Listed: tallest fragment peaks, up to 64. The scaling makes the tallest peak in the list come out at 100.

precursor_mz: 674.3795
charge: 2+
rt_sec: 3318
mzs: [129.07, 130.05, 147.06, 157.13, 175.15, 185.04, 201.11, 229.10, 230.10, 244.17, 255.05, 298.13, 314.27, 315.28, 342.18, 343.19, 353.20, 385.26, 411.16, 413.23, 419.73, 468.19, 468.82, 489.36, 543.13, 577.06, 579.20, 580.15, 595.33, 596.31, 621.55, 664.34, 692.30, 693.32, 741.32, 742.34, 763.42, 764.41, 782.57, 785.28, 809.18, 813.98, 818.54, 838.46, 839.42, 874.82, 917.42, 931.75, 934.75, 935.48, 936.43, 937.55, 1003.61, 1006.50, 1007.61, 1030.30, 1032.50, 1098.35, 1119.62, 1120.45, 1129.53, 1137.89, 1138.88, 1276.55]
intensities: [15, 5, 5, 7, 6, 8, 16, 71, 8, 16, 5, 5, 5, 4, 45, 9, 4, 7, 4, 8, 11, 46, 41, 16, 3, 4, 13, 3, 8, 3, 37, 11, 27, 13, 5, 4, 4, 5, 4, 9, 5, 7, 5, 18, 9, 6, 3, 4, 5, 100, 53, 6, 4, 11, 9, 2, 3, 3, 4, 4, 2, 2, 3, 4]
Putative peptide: VELAPPSPAEIPK - high
Mods: none
Elemental formula: C62H102N14O19
Theoretical neutral mass: 1346.7446 Da
Precursor error: -0.1 ppm
Backbone bonds with an ion: 7 of 12
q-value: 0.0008
Residues the ladder does not order: V1-E2, S7-I11
Annotation: y1 at 147.06, y2 at 244.17, y7 at 741.32, y8 at 838.46, y8++ at 419.73, y9 at 935.48, y9++ at 468.19, y10 at 1006.50, y11 at 1119.62, b2 at 229.10, b3 at 342.18, b4 at 413.23, y1-H2O at 129.07, y9-H2O at 917.42, a2 at 201.11, a3 at 314.27, a4 at 385.26, a8 at 763.42, y8 M+1 at 839.42, y9 M+1 at 936.43

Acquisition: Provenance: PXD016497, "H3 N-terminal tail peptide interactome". The sample was obtained from Xenopus laevis. Sample conditions: material: egg extract; extract: biotinylated H3.3 N-terminal tail peptide pull-down, streptavidin beads. Enzyme used for proteolysis: trypsin. Recorded with HCD fragmentation (instrument: Orbitrap Fusion). Fragments were measured at unit resolution, so match them within 0.5 m/z.